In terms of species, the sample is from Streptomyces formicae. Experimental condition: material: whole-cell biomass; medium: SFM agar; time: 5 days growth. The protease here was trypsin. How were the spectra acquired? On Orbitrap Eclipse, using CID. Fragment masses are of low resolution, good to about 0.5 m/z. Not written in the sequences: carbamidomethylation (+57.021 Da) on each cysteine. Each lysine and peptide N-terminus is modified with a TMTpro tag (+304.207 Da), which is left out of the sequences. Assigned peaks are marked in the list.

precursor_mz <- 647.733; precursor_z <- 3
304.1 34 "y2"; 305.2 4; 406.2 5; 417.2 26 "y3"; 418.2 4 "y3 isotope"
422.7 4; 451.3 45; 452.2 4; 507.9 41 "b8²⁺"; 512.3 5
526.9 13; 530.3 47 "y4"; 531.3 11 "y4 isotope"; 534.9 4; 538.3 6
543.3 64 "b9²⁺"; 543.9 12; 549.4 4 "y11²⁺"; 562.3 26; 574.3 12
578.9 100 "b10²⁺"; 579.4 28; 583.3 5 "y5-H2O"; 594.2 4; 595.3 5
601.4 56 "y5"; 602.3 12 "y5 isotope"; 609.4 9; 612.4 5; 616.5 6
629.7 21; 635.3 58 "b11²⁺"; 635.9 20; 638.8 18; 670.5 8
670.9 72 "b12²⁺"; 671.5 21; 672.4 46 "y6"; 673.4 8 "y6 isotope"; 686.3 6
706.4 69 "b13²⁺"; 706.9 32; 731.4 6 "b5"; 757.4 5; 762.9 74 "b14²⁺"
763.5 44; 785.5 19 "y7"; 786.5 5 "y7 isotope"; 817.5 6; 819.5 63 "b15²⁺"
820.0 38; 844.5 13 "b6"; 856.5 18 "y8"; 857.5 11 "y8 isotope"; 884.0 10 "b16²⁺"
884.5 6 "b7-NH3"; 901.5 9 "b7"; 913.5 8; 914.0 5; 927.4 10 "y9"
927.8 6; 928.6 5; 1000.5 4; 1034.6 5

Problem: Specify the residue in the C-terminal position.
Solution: R = arginine.

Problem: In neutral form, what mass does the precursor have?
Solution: Taking the proton mass 1.00728 off the m/z and then multiplying by 3 gives 1940.177 Da.

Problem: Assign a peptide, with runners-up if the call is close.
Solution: QIGGALGIAALAAILER
Confidence: very strong

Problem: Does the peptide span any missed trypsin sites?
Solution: There are none.

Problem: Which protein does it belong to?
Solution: Putative CONSERVED TRANSMEMBRANE TRANSPORT PROTEIN (KY5_6727, A0A291QJY0), residues 430 to 446.

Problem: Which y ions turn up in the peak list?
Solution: y2, y3, y4, y5, y6, y7, y8, y9 and y11.

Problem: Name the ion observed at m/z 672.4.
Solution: m/z 672.4 corresponds to y6, i.e. the last 6 residues (AAILER), charge 1+.